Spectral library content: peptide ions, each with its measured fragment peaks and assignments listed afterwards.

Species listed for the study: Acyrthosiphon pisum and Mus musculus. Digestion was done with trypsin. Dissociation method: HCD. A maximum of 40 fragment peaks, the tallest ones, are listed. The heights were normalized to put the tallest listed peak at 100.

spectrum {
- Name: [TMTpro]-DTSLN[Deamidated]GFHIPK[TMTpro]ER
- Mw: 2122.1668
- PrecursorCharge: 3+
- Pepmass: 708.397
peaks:
110.0713 100 (Imm-H)
120.0808 28 (Imm-F)
136.0757 26
175.1190 28 (y1)
178.0534 11
210.0255 11
230.1703 19
235.1191 9
237.1236 23
265.1186 10
305.2146 13 (cleaved tag)
388.2883 9
420.2417 12 (b1)
451.3203 24
589.2942 9 (b8^2+)
608.3217 10 (b3)
644.3791 36 (y8^2+)
676.3926 9
699.4113 42
701.8918 11 (y9^2+)
721.4058 11 (b4)
801.9472 8 (y11^2+)
816.4933 16 (y4-NH3)
833.5169 60 (y4)
836.4328 30 (b5)
852.4753 8 (y12^2+)
856.4145 13
893.4541 10 (b6)
946.6003 12 (y5)
975.0215 14
981.5259 8
983.5303 52
1040.5223 20 (b7)
1130.6283 29
1177.5839 10 (b8)
1239.6906 10
1240.6907 14
1287.7499 14 (y8)
1402.7775 14 (y9)
1808.9307 19
}
Assignment confidence: secure

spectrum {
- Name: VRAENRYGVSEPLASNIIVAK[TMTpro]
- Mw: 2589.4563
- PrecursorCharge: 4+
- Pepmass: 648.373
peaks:
110.0713 4
185.1649 5 (int(IV-CO))
202.0824 4 (int(SN))
213.1599 3 (int(IV))
230.1704 5
239.1504 2 (b2-NH3)
305.2146 3 (cleaved tag)
388.2884 2
451.3203 33 (y1)
456.2569 3 (b4)
522.3574 56 (y2)
617.3207 5
619.9931 4
621.4258 52 (y3)
631.3189 38 (b11^2+)
679.8447 7 (b12^2+)
722.3892 11
734.5097 17 (y4)
736.3865 26 (b13^2+)
757.9077 6
771.9051 17 (b14^2+)
801.4232 5
806.4160 20 (b15-H2O^2+)
815.4216 17 (b15^2+)
849.9372 3
850.4418 4
858.4454 24
863.4374 6 (b16-H2O^2+)
863.9362 9 (b16-NH3^2+)
872.4424 100 (b16^2+)
914.9875 33
928.9856 15 (b17^2+)
971.5300 3
985.5271 3 (b18^2+)
986.0282 5 (b18^2+ iso1)
1028.5280 2 (b9-NH3)
1139.5289 3
1140.5315 7
1141.5334 7
1244.6035 6 (b11-NH3)
}
Assignment confidence: secure

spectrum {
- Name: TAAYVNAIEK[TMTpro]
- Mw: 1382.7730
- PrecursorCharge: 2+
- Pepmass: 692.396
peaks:
110.0713 10
136.0757 40 (Imm-Y)
145.0971 16 (a2)
173.0921 50 (b2)
175.1189 7
178.0533 9
199.1078 7
207.1129 15 (int(AY-CO))
210.0254 8
230.1703 26
235.1078 13 (int(AY))
235.1442 10
244.1293 77 (b3)
285.1559 8 (int(VNA))
305.2145 17 (cleaved tag)
376.2518 10
379.1978 22 (a4)
388.2881 10
407.1927 18 (b4)
451.3201 63 (y1)
505.2946 9
562.3152 10 (y7-NH3^2+)
562.3524 12 (y2-H2O)
580.3627 100 (y2)
611.3507 23
633.3893 8
661.3842 26
724.4362 17
764.4836 38 (y4)
774.4681 21
861.5002 11 (y5-NH3)
878.5266 66 (y5)
880.5251 11
977.5955 23 (y6)
1009.5682 9
1155.6494 10
1223.6770 16
1226.6885 10
1227.6890 49
1228.6886 59
}
Assignment confidence: secure

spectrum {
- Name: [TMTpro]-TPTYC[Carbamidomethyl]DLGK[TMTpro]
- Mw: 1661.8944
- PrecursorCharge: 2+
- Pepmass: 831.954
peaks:
110.0713 40
175.1190 8
178.0533 17
210.0254 21
230.1703 36
305.2145 25 (cleaved tag)
362.2361 19
378.2673 22 (a1)
406.2622 100 (b1)
451.3201 22 (y1)
508.3416 42 (y2)
567.2903 17
604.3629 13 (b3)
621.4255 47 (y3)
637.2288 15 (int(PTYC[Carbamidomethyl]D))
736.4523 20 (y4)
739.4310 8 (a4)
767.4259 12 (b4)
822.9504 7 (prec-H2O^2+)
896.4832 30 (y5)
927.4564 8 (b5)
978.4569 7
979.4553 8
1028.4851 7
1042.4841 41 (b6)
1059.5468 19 (y6)
1099.5220 9
1102.5300 12
1103.5287 12
1155.5676 13 (b7)
1160.5958 8 (y7)
1212.5920 8 (b8)
1239.6390 7 (y8-H2O)
1257.6476 98 (y8)
1358.6962 9
1433.7399 13
1490.7694 8
1501.7661 24
1504.7765 37
1507.7852 59
}
Assignment confidence: secure